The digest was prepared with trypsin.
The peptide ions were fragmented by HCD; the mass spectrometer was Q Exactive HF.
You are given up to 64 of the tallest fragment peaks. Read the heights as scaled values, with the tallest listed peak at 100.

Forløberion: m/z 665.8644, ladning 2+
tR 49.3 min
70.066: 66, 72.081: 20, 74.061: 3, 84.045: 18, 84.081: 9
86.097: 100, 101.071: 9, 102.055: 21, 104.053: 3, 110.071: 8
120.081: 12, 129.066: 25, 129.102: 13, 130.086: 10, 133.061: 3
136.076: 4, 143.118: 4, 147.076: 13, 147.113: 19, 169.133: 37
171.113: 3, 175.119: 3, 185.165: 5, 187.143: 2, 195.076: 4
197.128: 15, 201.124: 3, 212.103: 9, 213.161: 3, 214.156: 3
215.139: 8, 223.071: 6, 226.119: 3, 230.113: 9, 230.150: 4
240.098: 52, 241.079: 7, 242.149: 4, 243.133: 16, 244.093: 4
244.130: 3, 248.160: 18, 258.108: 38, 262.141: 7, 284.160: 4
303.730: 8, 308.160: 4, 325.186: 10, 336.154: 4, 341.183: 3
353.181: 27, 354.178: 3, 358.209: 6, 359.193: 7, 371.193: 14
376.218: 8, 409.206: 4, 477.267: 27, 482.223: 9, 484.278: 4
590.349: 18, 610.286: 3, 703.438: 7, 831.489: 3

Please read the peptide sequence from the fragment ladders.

Since the precursor at m/z 665.8644 has charge 2+, its neutral mass is 1329.714 Da.

From the C-terminus, the y series, with water plus one proton (19.018) as its origin:
y1 147.113: +128.095 = K
y2 248.160: +101.047 = T
y3 376.218: +128.058 = Q
y4 477.267: +101.049 = T
y5 590.349: +113.082 = L/I
y6 703.438: +113.089 = L/I
y7 831.489: +128.051 = Q
Final y -> MH+: 499.23 = residues not identified by this step

For the b series, read from the N-terminus and start from a proton (1.007):
b2 258.108: +257.101 = a gap that may be A + W, or E + Q (this step gives no order)
b3 371.193: +113.085 = L/I

Across the two ladders, b 371.193 to the complement of y 831.489: 129.05 = E

That gives {257.101}LEQLLTQTK; these steps do not settle the rest. Leu and Ile weigh the same, so both are written L.

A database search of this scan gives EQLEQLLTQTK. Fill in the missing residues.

The gap of 257.101 is EQ, calculated 257.101.
Calculated mass 1329.714 Da; observed 1329.714 Da.

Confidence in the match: confident, 99%
Assigned peaks: 74.061 Imm-T, 84.045 Imm-E-18, 84.081 Imm-K-17, 86.097 Imm-L/I, 101.071 Imm-Q, 102.055 a1, 129.102 y1-18, 130.086 y1-17, 147.113 y1, 187.143 int(LT-28), 197.128 int(LT-18), 214.156 int(QL-28), 215.139 int(LT), 230.113 a2, 230.150 y2-18, 240.098 b2-18, 241.079 b2-17, 242.149 int(QL), 243.133 int(LE), 248.160 y2, 258.108 b2, 353.181 b3-18, 358.209 y3-18, 359.193 y3-17, 371.193 b3, 376.218 y3, 477.267 y4, 482.223 b4-18, 484.278 int(LEQL), 590.349 y5, 610.286 b5-18, 703.438 y6, 831.489 y7